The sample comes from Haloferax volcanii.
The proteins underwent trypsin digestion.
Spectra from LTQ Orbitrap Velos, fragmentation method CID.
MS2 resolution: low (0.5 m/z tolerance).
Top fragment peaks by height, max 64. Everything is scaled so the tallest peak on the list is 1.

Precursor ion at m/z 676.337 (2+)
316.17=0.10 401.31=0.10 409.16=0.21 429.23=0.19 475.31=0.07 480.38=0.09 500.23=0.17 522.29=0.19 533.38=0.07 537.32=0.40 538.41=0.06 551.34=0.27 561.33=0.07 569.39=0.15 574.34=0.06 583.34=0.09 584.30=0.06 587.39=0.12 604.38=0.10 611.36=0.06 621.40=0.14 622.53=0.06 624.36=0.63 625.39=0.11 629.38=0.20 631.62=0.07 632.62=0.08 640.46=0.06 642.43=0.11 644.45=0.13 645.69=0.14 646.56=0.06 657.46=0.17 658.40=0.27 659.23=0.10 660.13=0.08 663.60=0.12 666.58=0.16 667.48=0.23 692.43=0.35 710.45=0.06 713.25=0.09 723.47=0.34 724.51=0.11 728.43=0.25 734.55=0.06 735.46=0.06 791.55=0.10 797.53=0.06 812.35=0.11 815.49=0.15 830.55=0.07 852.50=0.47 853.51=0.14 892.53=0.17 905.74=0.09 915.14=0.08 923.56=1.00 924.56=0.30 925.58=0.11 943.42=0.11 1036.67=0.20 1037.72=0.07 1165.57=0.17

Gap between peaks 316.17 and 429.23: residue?
It works out to 113.06, which fits leucine or isoleucine (L/I) (residue mass 113.08).

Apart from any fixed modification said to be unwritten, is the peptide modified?
No, none to report.

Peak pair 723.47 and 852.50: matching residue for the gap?
gap=129.03; residue=glutamate (E); residue mass=129.04

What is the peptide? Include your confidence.
1) SPMIAEVSGYAAR: very strong

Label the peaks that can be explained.
316.17	b3
401.31	a4
429.23	b4
480.38	y4
500.23	b5
537.32	y5
538.41	y5 isotope
611.36	b6-H2O
624.36	y6
625.39	y6 isotope
629.38	b6
667.48	p-H2O^2+
710.45	b7-H2O
723.47	y7
724.51	y7 isotope
728.43	b7
797.53	b8-H2O
815.49	b8
852.50	y8
853.51	y8 isotope
923.56	y9
924.56	y9 isotope
1036.67	y10
1037.72	y10 isotope

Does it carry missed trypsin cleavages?
It has none.

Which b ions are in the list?
b3, b4, b5, b6, b7 and b8.

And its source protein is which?
Hexuronic acid methyltransferase AglP (aglP, D4GYG5), residues 23 to 35.

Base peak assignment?
The ion y9 accounts for m/z 923.56: the last 9 residues (AEVSGYAAR), charge 1+.